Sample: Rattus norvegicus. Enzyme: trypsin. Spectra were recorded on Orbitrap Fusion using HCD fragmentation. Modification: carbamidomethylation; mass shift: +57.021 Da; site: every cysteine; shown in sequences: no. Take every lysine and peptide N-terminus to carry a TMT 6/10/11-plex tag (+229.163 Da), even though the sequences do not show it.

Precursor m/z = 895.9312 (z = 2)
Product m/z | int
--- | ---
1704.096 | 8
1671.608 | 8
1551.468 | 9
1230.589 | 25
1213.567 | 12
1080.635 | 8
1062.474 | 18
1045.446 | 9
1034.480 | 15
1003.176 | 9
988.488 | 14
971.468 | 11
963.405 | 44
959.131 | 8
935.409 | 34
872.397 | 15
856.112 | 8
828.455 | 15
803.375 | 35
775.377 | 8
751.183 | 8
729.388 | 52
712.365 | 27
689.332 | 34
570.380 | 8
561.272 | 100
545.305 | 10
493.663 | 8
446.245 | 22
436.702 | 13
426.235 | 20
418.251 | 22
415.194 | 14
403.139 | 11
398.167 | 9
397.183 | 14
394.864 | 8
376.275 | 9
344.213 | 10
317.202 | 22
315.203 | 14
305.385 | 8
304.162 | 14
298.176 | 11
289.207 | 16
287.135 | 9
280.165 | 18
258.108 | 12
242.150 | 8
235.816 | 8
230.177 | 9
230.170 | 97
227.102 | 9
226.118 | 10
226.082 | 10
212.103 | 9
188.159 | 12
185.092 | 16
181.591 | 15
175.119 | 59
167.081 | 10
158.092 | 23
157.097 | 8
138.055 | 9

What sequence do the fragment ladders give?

The neutral mass of the precursor (m/z 895.9312, 2+) is 1789.848 Da.

Take water plus a proton (19.018) as the start and read the y series from the C-terminus:
y1 175.119: +156.101 = R
y2 304.162: +129.043 = E
y4 545.305: +241.143 = possibly L/I + Q
y6 729.388: +184.083 = possibly P + S
y7 828.455: +99.067 = V
y8 988.488: +160.033 = C(+57.02)
y10 1230.589: +242.101 = possibly N + Q
From the last y ion to the whole peptide (MH+): 560.27 = a stretch that the mass alone does not identify

Stepping through the b ions from the N-terminus, beginning from a proton (1.007):
b1 317.202: +316.195 = S with the terminal +229.16
b2 446.245: +129.043 = E
b3 561.272: +115.027 = D
b4 689.332: +128.060 = Q
b5 803.375: +114.043 = N
b6 963.405: +160.030 = C(+57.02)
b7 1062.474: +99.069 = V

These steps get as far as SEDQNCV[184.083][241.143]ER, leaving the gaps open.

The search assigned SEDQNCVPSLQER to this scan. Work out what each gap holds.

Gap 184.083 -> PS (184.085)
Gap 241.143 -> LQ (241.143)
Whole peptide: calculated 1789.847 Da, measured 1789.848.

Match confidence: 0.99
Peak annotations:
  157.097 internal PS-28
  158.092 y(1)-17
  167.081 internal PS-18
  175.119 y(1)
  185.092 internal PS
  230.170 intact tag
  242.150 internal LQ
  258.108 internal QE
  280.165 internal PSL-18
  287.135 y(2)-17
  289.207 a(1)
  298.176 internal PSL
  304.162 y(2)
  317.202 b(1)
  403.139 internal QNC
  415.194 y(3)-17
  418.251 a(2)
  426.235 internal PSLQ
  446.245 b(2)
  545.305 y(4)
  561.272 b(3)
  689.332 b(4)
  712.365 y(6)-17
  729.388 y(6)
  775.377 a(5)
  803.375 b(5)
  828.455 y(7)
  935.409 a(6)
  963.405 b(6)
  971.468 y(8)-17
  988.488 y(8)
  1034.480 a(7)
  1045.446 b(7)-17
  1062.474 b(7)
  1213.567 y(10)-17
  1230.589 y(10)